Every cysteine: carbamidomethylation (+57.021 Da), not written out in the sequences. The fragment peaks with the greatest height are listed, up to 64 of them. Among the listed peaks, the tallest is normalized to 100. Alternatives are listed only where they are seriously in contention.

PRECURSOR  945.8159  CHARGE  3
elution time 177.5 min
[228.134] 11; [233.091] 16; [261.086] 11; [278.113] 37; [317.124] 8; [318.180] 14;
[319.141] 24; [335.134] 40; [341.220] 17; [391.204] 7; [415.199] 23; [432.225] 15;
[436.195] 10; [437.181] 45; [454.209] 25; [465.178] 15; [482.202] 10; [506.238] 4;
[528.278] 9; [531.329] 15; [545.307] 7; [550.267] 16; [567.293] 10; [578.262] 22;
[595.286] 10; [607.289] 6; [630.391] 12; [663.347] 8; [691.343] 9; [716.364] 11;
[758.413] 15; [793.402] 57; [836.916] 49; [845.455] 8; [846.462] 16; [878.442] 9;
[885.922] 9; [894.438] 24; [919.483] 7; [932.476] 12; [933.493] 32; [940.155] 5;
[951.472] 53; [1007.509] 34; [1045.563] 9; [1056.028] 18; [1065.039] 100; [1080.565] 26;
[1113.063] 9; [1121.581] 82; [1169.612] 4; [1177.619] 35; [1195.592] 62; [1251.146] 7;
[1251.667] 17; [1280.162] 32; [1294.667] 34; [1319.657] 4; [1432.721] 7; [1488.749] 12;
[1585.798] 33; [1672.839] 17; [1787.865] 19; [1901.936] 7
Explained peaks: 228.134 is internal-IN; 261.086 is b2-NH3; 278.113 is b2; 317.124 is b3-H2O; 318.180 is internal-GFL; 319.141 is internal-NGF; 335.134 is b3; 341.220 is internal-LIN; 432.225 is internal-NGFL; 454.209 is a4; 465.178 is b4-NH3; 482.202 is b4; 506.238 is internal-PGHVD; 531.329 is y5; 567.293 is a5; 578.262 is b5-NH3; 595.286 is b5; 630.391 is y6; 691.343 is b6-NH3; 716.364 is y13 2+; 793.402 is y15 2+; 836.916 is y16 2+; 846.462 is y8; 878.442 is b16 2+; 885.922 is y17-NH3 2+; 894.438 is y17 2+; 933.493 is y9; 1007.509 is y19 2+; 1056.028 is y20-NH3 2+; 1080.565 is y10; 1177.619 is y22 2+; 1195.592 is y11; 1251.146 is y23 2+; 1294.667 is y12; 1488.749 is y14; 1585.798 is y15; 1672.839 is y16; 1787.865 is y17
Best hit: YNGFLINLIDSPGHVDFSSEVTAALR (0.99)
Modified residues: none
Chemical formula: C128H195N33O40
Calculated monoisotopic mass: 2834.4239 Da
Mass error: +0.7 ppm
Share of listed intensity explained: 61%
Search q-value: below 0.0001
From protein: Elongation factor 2 (eef-2, P29691)
Observed mass: 2834.426 Da
Order not fixed by the main ion series: Y1-N2, I6-N7, S19-E20, T22-R26

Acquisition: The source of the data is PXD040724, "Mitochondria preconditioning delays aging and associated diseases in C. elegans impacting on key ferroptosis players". organism=Caenorhabditis elegans. Sample details: material: whole worms; extract: tryptic digest of worm lysate. Digestion of the proteins employed trypsin. For these measurements the instrument was Q Exactive.